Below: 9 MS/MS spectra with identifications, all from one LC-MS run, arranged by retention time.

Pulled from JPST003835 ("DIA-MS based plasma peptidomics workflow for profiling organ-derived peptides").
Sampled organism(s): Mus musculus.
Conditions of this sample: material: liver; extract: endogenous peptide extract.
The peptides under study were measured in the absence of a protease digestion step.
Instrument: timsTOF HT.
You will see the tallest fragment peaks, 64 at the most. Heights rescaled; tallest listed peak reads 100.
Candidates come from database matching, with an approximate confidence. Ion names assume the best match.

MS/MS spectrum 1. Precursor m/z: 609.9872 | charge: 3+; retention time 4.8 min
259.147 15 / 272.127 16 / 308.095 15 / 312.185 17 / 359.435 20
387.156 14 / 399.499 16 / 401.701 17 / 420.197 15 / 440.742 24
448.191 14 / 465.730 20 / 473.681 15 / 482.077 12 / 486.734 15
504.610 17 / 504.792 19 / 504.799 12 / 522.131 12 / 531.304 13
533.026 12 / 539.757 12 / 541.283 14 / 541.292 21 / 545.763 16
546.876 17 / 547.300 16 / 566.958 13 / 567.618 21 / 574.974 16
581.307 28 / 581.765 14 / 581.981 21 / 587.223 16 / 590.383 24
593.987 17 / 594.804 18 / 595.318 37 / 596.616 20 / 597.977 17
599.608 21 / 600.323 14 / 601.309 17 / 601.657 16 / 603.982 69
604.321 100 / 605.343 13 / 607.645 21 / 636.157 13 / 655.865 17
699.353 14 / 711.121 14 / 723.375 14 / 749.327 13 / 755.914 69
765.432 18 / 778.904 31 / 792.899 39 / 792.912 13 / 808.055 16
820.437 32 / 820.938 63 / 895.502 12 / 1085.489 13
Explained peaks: parent-NH3³⁺ at 604.321, parent-H2O³⁺ at 603.982, y13²⁺ at 755.914, y14²⁺ iso1 at 820.938, b14²⁺ at 792.899, y14²⁺ at 820.437, y7²⁺ at 440.742, b9-H2O²⁺ at 465.730, y5²⁺ at 312.185, b4-H2O at 387.156, y9-H2O²⁺ at 531.304, b7 at 749.327, y5-H2O at 605.343, y8²⁺ at 504.799
Best hit: STESEKSAKEKELHPK
How sure: probable, 90%
Intensity explained: 37%; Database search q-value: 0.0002; Taxon: Mus musculus; Observed mass: 1826.940 Da

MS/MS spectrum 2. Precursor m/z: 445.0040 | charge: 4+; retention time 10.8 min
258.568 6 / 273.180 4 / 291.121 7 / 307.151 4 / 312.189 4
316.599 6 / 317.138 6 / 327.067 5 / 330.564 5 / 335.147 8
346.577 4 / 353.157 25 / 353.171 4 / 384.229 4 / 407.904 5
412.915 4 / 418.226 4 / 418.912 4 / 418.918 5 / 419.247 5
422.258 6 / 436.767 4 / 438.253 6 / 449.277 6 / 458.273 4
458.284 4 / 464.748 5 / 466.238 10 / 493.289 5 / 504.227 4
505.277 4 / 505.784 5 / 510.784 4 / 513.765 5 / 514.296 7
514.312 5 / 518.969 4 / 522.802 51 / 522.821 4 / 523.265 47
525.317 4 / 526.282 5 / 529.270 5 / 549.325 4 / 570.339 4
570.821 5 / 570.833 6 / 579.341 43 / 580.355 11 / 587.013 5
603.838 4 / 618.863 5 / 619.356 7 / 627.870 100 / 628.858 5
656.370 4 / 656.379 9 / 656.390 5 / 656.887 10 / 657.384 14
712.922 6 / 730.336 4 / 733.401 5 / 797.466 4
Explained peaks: y10²⁺ at 627.870, y8²⁺ at 522.802, b5 at 523.265, y9²⁺ at 579.341, b3 at 353.157, y11²⁺ iso2 at 657.384, b4 at 466.238, y11²⁺ iso1 at 656.887, y11²⁺ at 656.379, b3-H2O at 335.147, y10-NH3²⁺ at 619.356, y8-NH3²⁺ at 514.296, y9-NH3²⁺ at 570.833, y12²⁺ at 712.922, y7-H2O²⁺ at 449.277, b7 at 733.401, y10³⁺ iso1 at 419.247, int. TKRQ at 514.312, y10-H2O²⁺ at 618.863, y10³⁺ at 418.912, y9-H2O²⁺ at 570.339, y6-NH3 at 797.466, y7²⁺ at 458.273
Best hit: HTNLGPLETKRQNLR
How sure: probable, 90%
Intensity explained: 66%; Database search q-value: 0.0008; Taxon: Mus musculus; Observed mass: 1775.987 Da

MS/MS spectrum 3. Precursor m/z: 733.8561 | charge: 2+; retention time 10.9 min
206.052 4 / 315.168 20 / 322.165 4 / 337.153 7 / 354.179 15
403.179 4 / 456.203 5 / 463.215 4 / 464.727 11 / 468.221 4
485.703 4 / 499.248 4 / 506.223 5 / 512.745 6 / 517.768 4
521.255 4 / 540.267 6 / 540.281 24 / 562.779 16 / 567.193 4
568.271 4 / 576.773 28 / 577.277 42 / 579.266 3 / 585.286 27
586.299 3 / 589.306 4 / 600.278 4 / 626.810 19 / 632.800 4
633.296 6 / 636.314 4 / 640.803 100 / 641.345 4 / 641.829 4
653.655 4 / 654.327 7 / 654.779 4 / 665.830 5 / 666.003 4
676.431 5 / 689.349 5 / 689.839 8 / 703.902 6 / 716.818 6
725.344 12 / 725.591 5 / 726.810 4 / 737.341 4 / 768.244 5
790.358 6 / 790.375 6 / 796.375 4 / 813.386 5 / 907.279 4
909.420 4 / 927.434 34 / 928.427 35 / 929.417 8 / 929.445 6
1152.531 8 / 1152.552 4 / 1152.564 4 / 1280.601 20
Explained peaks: b11²⁺ at 640.803, b8 at 927.434, b10²⁺ at 576.773, y5 at 540.281, y3 at 315.168, b11 at 1280.601, int. PQQ at 354.179, parent-NH3²⁺ at 725.344, b10 at 1152.531, y6 at 654.327, b9²⁺ at 512.745, b7 at 813.386, b8-H2O at 909.420, int. NPQQ at 468.221, b5 at 600.278, y10²⁺ at 568.271, int. PPHM at 463.215
Best hit: HPPHMNVNPQQPA
How sure: secure, 99%
Intensity explained: 47%; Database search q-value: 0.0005; Taxon: Mus musculus; Observed mass: 1465.698 Da

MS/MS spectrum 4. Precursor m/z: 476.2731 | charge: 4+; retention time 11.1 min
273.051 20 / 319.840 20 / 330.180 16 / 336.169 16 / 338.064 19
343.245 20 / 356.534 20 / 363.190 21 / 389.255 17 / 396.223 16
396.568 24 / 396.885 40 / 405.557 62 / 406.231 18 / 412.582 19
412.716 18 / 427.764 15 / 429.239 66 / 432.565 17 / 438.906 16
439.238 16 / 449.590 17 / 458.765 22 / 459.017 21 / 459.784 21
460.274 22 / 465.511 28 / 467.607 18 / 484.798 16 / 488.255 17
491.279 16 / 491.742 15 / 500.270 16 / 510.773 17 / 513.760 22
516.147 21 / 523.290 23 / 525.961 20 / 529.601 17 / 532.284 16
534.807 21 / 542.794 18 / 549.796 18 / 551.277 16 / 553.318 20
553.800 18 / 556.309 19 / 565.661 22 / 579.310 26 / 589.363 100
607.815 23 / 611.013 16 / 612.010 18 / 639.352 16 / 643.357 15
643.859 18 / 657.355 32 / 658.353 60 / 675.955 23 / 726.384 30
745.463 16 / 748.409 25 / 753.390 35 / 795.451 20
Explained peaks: y5 at 589.363, b11²⁺ at 657.355, b9²⁺ at 579.310, b13-H2O²⁺ at 748.409, b10²⁺ at 607.815, b8-H2O²⁺ at 513.760, y3 at 389.255, y15³⁺ at 611.013, y7 at 745.463
Best hit: AHNRHYKHLGVLSTLR
How sure: probable, 90%
Intensity explained: 19%; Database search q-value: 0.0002; Taxon: Mus musculus; Observed mass: 1901.063 Da

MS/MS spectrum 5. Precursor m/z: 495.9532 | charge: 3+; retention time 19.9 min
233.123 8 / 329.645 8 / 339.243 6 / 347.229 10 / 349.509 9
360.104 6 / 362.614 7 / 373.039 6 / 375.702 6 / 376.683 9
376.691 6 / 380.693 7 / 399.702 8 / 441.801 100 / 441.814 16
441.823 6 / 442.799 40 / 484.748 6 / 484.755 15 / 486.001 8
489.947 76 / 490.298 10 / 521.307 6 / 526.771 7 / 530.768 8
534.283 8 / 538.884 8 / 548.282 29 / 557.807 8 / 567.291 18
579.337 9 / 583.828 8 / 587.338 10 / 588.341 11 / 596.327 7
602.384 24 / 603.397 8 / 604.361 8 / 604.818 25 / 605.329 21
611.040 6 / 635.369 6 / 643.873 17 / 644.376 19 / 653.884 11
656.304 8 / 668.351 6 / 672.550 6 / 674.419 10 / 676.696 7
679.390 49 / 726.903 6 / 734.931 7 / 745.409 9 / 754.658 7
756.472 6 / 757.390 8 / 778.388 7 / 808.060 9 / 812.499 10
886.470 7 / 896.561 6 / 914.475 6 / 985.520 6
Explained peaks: parent-H2O³⁺ at 489.947, y12²⁺ at 679.390, b10-H2O²⁺ at 548.282, b11-H2O²⁺ at 604.818, y5 at 602.384, y11²⁺ iso1 at 644.376, b5-NH3 at 567.291, y11²⁺ at 643.873, y10²⁺ at 587.338, b9-NH3²⁺ at 484.748, y9-NH3²⁺ at 521.307, y11-NH3²⁺ at 635.369
Best hit: QALDRQTATQLLK
How sure: probable, 90%
Intensity explained: 34%; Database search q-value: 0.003; Taxon: Mus musculus; Observed mass: 1484.838 Da

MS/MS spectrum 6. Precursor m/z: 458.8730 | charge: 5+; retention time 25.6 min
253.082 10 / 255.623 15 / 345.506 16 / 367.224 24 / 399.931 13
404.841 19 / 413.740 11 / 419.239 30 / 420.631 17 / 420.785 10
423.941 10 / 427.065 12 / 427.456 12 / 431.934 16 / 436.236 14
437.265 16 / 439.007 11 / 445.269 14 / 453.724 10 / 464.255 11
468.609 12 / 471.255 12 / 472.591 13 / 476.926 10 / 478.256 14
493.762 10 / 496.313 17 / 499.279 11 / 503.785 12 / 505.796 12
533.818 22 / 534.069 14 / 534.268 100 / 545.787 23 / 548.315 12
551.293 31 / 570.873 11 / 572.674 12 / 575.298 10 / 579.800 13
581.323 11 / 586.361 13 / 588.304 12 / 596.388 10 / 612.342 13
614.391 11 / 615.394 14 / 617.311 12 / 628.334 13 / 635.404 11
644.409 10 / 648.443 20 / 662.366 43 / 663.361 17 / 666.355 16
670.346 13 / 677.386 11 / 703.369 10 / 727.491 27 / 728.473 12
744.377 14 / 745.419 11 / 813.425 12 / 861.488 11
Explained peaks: b4 at 534.268, b5 at 662.366, b3 at 419.239, int. PLKKFL at 727.491, y5 at 648.443, b11²⁺ at 666.355, b12³⁺ at 478.256, y15³⁺ at 586.361, int. DKVQ at 471.255, y11-H2O²⁺ at 635.404, y10-H2O²⁺ at 570.873, y11²⁺ at 644.409
Best hit: RVYDKVQNEAKTPLKKFLL
How sure: probable, 90%
Intensity explained: 31%; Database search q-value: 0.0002; Taxon: Mus musculus; Observed mass: 2289.329 Da

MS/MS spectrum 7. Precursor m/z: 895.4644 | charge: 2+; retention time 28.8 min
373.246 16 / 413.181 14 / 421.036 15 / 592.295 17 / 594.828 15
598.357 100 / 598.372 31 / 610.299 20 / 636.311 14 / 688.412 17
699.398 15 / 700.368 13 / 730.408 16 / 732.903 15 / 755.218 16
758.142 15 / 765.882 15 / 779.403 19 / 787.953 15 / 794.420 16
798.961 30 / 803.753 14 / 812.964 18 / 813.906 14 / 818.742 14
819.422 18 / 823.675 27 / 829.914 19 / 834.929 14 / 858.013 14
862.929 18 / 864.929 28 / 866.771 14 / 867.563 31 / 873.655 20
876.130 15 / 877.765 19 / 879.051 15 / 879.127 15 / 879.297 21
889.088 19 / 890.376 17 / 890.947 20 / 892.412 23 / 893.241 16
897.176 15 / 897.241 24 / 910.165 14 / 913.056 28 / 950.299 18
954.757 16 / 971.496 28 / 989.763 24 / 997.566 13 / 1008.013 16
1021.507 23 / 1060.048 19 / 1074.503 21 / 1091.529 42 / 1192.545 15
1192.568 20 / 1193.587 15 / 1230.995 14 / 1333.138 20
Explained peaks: y6 at 598.357, b14 at 1091.529, b12 at 892.412, b14-NH3 at 1074.503, b9 at 610.299, b15 at 1192.568, b9-H2O at 592.295, y3 at 373.246, y7 at 699.398
Best hit: GAAGAGPGAGPQQATPGALLQ
How sure: probable, 90%
Intensity explained: 22%; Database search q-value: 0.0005; Taxon: Mus musculus; Observed mass: 1788.914 Da

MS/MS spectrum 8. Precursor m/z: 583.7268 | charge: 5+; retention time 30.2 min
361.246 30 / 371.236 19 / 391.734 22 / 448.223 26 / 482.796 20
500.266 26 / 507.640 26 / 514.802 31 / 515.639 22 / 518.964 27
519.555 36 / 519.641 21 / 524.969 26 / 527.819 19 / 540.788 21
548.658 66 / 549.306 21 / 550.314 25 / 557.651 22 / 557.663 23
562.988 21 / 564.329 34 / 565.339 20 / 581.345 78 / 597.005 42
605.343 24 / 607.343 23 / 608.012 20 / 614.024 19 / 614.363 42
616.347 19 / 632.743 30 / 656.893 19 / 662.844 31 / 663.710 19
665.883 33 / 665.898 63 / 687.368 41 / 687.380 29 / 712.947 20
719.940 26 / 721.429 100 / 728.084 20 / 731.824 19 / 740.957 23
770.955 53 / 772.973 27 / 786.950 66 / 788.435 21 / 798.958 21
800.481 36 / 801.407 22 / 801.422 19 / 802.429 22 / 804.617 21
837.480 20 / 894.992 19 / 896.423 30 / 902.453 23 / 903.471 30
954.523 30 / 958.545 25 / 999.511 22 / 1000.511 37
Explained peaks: b12²⁺ at 721.429, b13²⁺ at 786.950, y5 at 687.368, b9²⁺ at 564.329, b8²⁺ at 514.802, y11-H2O²⁺ at 662.844, y3 at 361.246, b13³⁺ at 524.969, y8²⁺ at 500.266, b16²⁺ at 958.545, b10-NH3²⁺ at 605.343, y7 at 902.453, y8 at 999.511, y6 at 801.407, y9-H2O²⁺ at 540.788, y13²⁺ at 801.422
Best hit: VRRKQQMTVVSKMPFVPTNYYTLK
How sure: probable, 90%
Intensity explained: 29%; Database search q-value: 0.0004; Taxon: Mus musculus; Observed mass: 2913.598 Da

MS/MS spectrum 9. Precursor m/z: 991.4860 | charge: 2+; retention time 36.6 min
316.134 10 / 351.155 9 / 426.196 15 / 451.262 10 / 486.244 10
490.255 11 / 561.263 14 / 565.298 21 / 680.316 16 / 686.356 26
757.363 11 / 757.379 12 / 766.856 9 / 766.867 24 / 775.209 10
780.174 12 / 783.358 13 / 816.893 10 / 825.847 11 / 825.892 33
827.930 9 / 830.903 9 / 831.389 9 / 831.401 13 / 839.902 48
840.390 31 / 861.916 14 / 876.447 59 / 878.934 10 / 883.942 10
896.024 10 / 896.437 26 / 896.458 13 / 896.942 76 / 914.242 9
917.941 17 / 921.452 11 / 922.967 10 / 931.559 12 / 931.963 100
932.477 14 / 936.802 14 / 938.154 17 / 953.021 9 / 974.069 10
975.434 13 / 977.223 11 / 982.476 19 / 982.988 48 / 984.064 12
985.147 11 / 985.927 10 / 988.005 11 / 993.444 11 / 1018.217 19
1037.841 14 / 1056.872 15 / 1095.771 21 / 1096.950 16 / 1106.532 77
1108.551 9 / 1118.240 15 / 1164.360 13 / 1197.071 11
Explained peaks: b19²⁺ at 931.963, b11 at 1106.532, y9 at 876.447, b17²⁺ at 839.902, parent-NH3²⁺ at 982.988, b18²⁺ at 896.437, y6 at 565.298, parent-H2O²⁺ at 982.476, y7 at 680.316, b17-H2O²⁺ iso1 at 831.401, b10-H2O at 975.434, b10 at 993.444, b16-H2O²⁺ at 757.363, b19-H2O²⁺ at 922.967, y4 at 451.262, b17-H2O²⁺ at 830.903, b17-NH3²⁺ at 831.389
Best hit: NRSGMTTGSTLPVDGGFLAT
How sure: probable, 90%
Intensity explained: 42%; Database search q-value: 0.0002; Taxon: Mus musculus; Observed mass: 1980.957 Da